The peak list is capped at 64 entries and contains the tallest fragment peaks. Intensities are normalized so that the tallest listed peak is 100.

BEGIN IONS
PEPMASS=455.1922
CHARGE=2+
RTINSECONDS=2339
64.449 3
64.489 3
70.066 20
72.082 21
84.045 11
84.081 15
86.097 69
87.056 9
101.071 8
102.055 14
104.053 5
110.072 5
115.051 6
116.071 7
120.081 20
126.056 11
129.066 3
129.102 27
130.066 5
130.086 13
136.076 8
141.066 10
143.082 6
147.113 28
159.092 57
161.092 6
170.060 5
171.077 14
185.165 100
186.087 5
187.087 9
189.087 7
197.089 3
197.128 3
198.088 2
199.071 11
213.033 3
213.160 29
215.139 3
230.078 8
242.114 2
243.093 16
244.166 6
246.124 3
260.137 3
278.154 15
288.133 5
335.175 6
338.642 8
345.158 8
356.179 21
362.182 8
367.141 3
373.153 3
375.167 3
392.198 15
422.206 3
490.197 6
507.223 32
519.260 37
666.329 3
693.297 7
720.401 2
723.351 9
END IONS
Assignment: ESWDNMK
Estimated confidence: very high
Modifications: none
Elemental formula: C38H56N10O14S
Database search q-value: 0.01
Source protein: BcDNA.GH02220 (OXA1L, Q9Y171)
Protein's organism: Drosophila melanogaster
Stretches of unproven order: E1-S2
Ions assigned: 84.045 [E-18 immonium] | 84.081 [K-17 immonium] | 87.056 [N immonium] | 102.055 [a1] | 104.053 [M immonium] | 129.102 [y1-18] | 130.086 [y1-17] | 147.113 [y1] | 159.092 [W immonium] | 189.087 [a2] | 199.071 [b2-18] | 278.154 [y2] | 338.642 [y5-17(2+)] | 375.167 [a3] | 392.198 [y3] | 490.197 [y4-17] | 507.223 [y4] | 693.297 [y5]

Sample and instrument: The sample was prepared from Drosophila melanogaster. Experimental condition: material: flight muscle. Enzyme: trypsin. The instrument was Q Exactive HF, and the fragmentation method was HCD.